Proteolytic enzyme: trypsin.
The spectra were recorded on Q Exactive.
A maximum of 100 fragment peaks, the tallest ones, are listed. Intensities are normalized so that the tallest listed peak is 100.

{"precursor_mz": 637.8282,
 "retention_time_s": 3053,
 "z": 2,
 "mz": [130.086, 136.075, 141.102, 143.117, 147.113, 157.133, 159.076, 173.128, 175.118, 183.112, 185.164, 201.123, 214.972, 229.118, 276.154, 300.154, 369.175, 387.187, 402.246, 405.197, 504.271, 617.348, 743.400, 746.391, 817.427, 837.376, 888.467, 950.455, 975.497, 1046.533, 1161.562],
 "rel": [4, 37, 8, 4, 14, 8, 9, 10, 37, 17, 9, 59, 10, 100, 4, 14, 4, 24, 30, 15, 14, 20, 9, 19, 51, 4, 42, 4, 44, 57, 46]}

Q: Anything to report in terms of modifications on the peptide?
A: No, nothing to report.

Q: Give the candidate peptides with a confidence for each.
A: IDASAAELVEEK
Reliability: 0.99
Next best: none close

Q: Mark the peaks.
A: 147.113 (y1) | 276.154 (y2) | 405.197 (y3) | 617.348 (y5) | 746.391 (y6) | 817.427 (y7) | 888.467 (y8) | 975.497 (y9) | 1046.533 (y10) | 1161.562 (y11) | 229.118 (b2) | 300.154 (b3) | 387.187 (b4) | 130.086 (y1-NH3) | 369.175 (b4-H2O) | 201.123 (a2) | 159.076 (int AS)

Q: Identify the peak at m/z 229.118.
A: The identity of the m/z 229.118 peak is b2: the first 2 residues (ID), charge 1+.